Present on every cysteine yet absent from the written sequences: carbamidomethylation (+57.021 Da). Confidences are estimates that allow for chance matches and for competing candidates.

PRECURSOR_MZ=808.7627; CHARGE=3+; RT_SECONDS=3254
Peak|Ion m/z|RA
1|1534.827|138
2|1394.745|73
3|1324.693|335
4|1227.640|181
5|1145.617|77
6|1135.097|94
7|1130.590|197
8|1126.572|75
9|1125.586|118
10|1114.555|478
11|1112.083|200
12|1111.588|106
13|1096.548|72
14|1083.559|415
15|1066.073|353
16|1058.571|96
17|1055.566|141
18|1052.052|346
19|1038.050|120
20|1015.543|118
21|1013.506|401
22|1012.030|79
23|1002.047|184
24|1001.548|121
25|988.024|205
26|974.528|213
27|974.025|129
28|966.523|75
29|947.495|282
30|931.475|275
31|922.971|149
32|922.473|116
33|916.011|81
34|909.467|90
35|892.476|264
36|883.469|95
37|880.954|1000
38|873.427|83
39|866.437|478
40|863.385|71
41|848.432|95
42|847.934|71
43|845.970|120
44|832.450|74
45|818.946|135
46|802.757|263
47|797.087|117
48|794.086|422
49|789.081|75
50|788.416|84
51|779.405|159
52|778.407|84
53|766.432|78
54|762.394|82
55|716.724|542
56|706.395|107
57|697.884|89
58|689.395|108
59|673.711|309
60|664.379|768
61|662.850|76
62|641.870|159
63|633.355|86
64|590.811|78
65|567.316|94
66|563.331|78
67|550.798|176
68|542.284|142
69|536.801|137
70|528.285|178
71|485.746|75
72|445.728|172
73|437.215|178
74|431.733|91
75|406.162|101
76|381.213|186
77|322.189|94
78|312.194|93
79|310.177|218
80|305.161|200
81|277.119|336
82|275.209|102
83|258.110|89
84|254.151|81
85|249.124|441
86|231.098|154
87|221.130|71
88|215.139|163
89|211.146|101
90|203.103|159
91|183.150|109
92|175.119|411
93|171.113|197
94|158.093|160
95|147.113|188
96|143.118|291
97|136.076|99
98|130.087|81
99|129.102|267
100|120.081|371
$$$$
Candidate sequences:
#1 FEEATRRPLPLTFSDTLQFR (prob. 0.99)
Modified residues: none
Error: +2.7 ppm
Intensity explained: 63%
Bond coverage: 15 of 19
From protein: Unconventional myosin-If (MYO1F, O00160)
Position in protein: 859-878
Observed mass: 2423.266 Da
Order taken from the database: F1-E2, A4-R6, P8-L9
Explained peaks:
- y1, 175.119
- y2, 322.189
- y4, 563.331
- y5, 664.379
- y6, 779.405
- y7, 866.437
- y8, 1013.506
- y9, 1114.555
- y10, 1227.640
- y11, 1324.693
- y11^2+, 662.850
- y13, 1534.827
- y14^2+, 845.970
- y17^3+, 673.711
- y18^3+, 716.724
- b2, 277.119
- b3, 406.162
- b7^2+, 445.728
- b9^2+, 550.798
- b12^2+, 706.395
- b15^2+, 880.954
- b16^2+, 931.475
- b17^2+, 988.024
- b18^2+, 1052.052
- b19^2+, 1125.586
- y1-NH3, 158.093
- y2-NH3, 305.161
- y7-H2O, 848.432
- y9-H2O, 1096.548
- y17-NH3^2+, 1001.548
- y18-NH3^2+, 1066.073
- y19-NH3^2+, 1130.590
- b7-NH3, 873.427
- b7-NH3^2+, 437.215
- b8-NH3^2+, 485.746
- b9-NH3, 1083.559
- b9-NH3^2+, 542.284
- b10-NH3^2+, 590.811
- b12-NH3, 1394.745
- b16-H2O^2+, 922.473
- b16-NH3^2+, 922.971
- a2, 249.124
- p-H2O^3+, 802.757
- int. PL-CO, 183.150
- int. PL, 211.146
- int. LT, 215.139
- int. PLT, 312.194
- imm(F), 120.081
- y17-NH3^2+ M+1, 1002.047

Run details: The origin of the sample is Homo sapiens. The sample: clinical group: histologically normal; time: adult; material: natural killer cells; extract: basic reversed-phase peptide fractionation; method: basic reversed-phase fractionation, LTQ Orbitrap Elite; fraction: 28. Proteolytic enzyme: trypsin. The spectra were recorded with HCD fragmentation.